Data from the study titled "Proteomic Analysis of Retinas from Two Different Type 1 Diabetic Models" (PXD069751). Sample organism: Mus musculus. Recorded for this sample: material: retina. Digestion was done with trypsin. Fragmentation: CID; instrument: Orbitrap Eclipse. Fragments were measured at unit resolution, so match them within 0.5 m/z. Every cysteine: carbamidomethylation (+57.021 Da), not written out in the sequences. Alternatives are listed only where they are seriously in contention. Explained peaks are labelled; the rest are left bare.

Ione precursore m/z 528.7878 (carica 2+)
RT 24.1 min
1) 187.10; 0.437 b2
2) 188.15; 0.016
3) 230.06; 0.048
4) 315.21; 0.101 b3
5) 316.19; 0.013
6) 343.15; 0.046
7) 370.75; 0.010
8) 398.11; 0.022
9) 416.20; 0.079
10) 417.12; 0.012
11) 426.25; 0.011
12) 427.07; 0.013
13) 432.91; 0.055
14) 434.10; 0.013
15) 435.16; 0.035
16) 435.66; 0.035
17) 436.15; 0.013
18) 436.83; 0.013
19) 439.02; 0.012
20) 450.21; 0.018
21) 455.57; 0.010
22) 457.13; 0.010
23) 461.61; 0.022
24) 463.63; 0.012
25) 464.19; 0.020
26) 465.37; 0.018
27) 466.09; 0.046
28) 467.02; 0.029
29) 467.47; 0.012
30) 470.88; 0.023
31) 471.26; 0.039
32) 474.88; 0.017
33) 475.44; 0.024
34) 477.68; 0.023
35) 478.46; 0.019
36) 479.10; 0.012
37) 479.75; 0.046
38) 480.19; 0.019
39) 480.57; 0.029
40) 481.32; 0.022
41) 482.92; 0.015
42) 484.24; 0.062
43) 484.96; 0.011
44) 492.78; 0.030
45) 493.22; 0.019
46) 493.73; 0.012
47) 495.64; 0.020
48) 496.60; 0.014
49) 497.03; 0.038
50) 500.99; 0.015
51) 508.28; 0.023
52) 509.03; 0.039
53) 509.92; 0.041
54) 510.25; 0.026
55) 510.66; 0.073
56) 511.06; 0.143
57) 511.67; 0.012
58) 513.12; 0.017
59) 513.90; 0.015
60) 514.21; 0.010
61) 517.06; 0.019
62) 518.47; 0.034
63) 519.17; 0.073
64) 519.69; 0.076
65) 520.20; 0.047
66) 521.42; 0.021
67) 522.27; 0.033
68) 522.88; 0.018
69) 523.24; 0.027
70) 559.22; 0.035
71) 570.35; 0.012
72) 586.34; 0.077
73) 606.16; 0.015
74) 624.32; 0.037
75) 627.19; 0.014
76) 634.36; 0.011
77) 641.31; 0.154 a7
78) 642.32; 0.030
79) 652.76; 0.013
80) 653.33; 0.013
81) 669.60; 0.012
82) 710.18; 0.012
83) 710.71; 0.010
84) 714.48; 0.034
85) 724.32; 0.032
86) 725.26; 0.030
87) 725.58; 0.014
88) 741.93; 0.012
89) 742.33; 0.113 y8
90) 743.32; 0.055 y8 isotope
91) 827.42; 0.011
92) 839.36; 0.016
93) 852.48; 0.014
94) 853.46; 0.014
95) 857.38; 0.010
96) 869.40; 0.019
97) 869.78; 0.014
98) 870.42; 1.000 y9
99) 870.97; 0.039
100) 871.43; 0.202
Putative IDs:
1) DAQGALIPSGK, probability 55%